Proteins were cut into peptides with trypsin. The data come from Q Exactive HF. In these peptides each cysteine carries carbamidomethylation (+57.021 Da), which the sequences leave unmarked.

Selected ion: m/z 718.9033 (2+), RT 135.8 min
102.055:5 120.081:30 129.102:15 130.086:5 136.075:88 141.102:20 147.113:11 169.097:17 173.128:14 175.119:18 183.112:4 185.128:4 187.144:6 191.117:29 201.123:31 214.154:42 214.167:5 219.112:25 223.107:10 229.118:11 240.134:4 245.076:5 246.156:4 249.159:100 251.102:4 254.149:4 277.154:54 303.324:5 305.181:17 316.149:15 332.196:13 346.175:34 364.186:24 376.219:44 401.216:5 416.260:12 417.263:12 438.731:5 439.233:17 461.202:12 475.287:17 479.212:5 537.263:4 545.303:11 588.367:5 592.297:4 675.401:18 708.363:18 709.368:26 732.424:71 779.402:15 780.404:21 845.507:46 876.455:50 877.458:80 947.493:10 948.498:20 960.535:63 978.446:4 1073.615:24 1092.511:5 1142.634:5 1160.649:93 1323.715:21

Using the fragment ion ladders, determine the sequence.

The 2+ precursor at m/z 718.9033 corresponds to a neutral mass of 1435.792 Da.

From the C-terminus, the y series, with water plus one proton (19.018) as its origin:
y1 147.113: +128.095 = K
y3 305.181: +158.068 = a gap that fits A + S, or G + T (order open)
y4 376.219: +71.038 = A
y5 475.287: +99.068 = V
y6 588.367: +113.080 = L/I
y7 675.401: +87.034 = S
y8 732.424: +57.023 = G
y9 845.507: +113.083 = L/I
y10 960.535: +115.028 = D
y11 1073.615: +113.080 = L/I
y12 1160.649: +87.034 = S
y13 1323.715: +163.066 = Y
From: last y ion; to: whole peptide (MH+); difference: 113.08 = L/I

b ladder from the N-terminus, baseline proton = 1.007:
b2 277.154: +276.147 = a gap that fits L/I + Y (order open)
b3 364.186: +87.032 = S
b5 592.297: +228.111 = a gap that fits D + L/I, or E + V, or M + P (order open)

Partial sequence: LYSLDLGSLVA<158.068>K. Mass does not tell L from I, so L stands for either.

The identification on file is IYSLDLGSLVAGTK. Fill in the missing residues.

158.068 = GT (calculated 158.069)
Whole peptide: calculated 1435.792 Da, measured 1435.792.

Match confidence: confident, 99%
Ion assignments: 147.113: y1 | 305.181: y3 | 376.219: y4 | 475.287: y5 | 588.367: y6 | 675.401: y7 | 732.424: y8 | 845.507: y9 | 960.535: y10 | 1073.615: y11 | 1160.649: y12 | 1323.715: y13 | 277.154: b2 | 364.186: b3 | 592.297: b5 | 129.102: y1-H2O | 130.086: y1-NH3 | 1142.634: y12-H2O | 346.175: b3-H2O | 249.159: a2 | 173.128: internal-SL-CO | 183.112: internal-SL-H2O | 201.123: internal-SL | 223.107: internal-YS-CO | 229.118: internal-LD | 251.102: internal-YS | 316.149: internal-SLD | 479.212: internal-YSLD | 136.075: immonium Y